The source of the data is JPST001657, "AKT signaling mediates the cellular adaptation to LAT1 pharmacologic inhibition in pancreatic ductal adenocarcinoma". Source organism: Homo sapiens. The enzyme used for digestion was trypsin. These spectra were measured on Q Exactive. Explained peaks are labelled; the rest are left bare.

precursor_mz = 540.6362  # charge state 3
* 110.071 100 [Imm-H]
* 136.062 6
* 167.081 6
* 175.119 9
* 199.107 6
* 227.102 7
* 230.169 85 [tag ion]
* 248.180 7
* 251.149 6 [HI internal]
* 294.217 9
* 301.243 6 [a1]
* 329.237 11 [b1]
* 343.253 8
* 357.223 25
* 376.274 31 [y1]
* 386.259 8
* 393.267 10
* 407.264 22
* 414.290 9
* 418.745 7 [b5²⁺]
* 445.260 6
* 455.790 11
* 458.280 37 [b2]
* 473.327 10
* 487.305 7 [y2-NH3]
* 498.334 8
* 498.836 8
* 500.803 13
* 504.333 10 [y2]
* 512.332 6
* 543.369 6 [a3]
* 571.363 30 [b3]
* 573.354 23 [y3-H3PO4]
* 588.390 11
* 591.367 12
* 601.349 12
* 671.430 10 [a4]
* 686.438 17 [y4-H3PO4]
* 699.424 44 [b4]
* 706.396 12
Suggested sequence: [TMT6plex]-VELQHIS[Phospho]QK[TMT6plex] [99%]
Modifications: a TMT 6/10/11-plex tag on the N-terminus, phosphorylation on S7 and a TMT 6/10/11-plex tag on K9
Elemental formula: C63[13C]8H121N16[15N]2O22P
Theoretical neutral mass: 1618.8850 Da
Mass error: +1.1 ppm
Intensity explained: 64%
Backbone bonds with an ion: 7 of 8
Source protein: Protein DBF4 homolog A (DBF4, Q9UBU7)
Protein positions: 375-383
Protein's organism: Homo sapiens
Order not shown by the fragments: I6-S7